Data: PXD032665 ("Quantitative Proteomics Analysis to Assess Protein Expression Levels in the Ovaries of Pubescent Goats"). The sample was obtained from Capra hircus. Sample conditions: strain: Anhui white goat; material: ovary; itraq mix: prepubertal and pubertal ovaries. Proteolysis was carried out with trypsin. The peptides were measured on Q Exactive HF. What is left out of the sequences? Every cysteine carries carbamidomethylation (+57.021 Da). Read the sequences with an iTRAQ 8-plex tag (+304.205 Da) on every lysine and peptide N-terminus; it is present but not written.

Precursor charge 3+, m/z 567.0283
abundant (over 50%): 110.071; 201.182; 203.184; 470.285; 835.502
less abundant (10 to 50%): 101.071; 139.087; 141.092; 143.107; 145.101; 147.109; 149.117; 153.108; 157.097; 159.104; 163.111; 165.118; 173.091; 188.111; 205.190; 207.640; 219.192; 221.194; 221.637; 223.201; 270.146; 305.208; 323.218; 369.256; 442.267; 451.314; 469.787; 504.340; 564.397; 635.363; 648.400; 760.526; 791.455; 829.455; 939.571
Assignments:
| m/z | ion |
|---|---|
| 305.21 | cleaved tag |
| 369.26 | b1(2+) |
| 451.31 | y1 |
| 470.29 | b3(2+) |
| 564.40 | y2 |
| 939.57 | b3 |
Best hit: KSDPVIK - 0.85; else another sequence or form - 0.15
Mods: only the fixed ones
Precursor mass error: -10.4 ppm
Bond coverage: 4 of 6
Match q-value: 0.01
Measured neutral mass: 1698.063 Da
Order taken from the database: S2-D3, P4-V5